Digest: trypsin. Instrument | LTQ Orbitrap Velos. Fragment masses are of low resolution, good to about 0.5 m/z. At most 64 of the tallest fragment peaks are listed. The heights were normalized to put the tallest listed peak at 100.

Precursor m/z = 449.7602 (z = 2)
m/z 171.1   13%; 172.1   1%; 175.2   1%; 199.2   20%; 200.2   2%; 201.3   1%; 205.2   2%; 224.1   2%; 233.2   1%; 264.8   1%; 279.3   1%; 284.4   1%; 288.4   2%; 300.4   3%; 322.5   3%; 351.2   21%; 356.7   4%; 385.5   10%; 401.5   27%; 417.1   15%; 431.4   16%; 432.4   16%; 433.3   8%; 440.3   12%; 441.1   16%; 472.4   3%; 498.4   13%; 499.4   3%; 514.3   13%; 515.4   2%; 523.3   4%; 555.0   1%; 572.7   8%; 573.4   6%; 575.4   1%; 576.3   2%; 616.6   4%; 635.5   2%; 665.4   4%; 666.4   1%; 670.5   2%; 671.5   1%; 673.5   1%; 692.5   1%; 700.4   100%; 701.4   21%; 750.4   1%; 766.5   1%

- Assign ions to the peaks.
  514.3 = y4, 700.4 = y5 +W, 199.2 = b2 +VV, 498.4 = b4 +WI, 171.1 = a2, 441.1 = p-H2O^2, 499.4 = b4 M+1, 515.4 = y4 M+1, 701.4 = y5 M+1

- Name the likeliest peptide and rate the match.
  VVWIPER - 0.90

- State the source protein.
  Alpha-1,4 glucan phosphorylase (glgP, P73546), residues 232 to 238.

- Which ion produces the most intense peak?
  Identity of m/z 700.4: y5 - the last 5 residues (WIPER), charge 1+.

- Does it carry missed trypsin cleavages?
  Missed cleavages: none.